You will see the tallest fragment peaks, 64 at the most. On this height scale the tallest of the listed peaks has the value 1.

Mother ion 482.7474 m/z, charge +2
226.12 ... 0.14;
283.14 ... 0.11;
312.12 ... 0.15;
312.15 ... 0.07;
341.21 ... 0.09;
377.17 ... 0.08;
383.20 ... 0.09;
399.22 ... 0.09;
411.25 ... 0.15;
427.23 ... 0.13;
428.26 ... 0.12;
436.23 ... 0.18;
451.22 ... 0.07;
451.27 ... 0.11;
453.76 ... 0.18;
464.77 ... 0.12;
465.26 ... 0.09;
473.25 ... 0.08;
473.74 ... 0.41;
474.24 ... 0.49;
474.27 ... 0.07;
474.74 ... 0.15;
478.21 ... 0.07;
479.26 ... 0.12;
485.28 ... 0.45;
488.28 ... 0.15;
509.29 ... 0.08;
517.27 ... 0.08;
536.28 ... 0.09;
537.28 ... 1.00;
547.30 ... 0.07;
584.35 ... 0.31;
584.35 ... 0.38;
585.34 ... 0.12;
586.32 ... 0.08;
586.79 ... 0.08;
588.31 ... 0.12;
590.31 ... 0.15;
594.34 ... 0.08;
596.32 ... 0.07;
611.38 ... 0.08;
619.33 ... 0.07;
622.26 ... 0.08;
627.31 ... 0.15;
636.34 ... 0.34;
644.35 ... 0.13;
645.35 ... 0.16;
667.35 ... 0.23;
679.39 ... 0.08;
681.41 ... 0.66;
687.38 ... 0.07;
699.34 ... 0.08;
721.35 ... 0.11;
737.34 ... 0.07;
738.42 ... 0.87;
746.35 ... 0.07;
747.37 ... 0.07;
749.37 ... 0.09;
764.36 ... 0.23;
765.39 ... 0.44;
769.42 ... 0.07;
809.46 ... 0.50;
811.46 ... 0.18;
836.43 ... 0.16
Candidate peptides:
1. QAEVTNFR 99%
PTMs: none; Calculated mass: 963.4774 Da; Matched intensity: 29%; Cleavages seen: 5 of 7; Precursor neutral mass: 963.480 Da
Peak annotations: b3-NH3 (312.12), y6^2 (383.20), y3 (436.23), p-H2O^2 (473.74), p-H2O^2 13C (474.24), y4 (537.28), y5-NH3 (619.33), y5 (636.34), y6-H2O (747.37), y6 (765.39), y7 (836.43)

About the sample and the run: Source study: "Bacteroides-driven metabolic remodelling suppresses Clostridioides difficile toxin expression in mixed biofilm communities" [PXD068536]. Material from Phocaeicola dorei CL02T00C15 was analysed. Sample details: strain: CL02T00C15; medium: SAB+ broth. Protein digestion was performed with trypsin. Instrument = timsTOF Pro.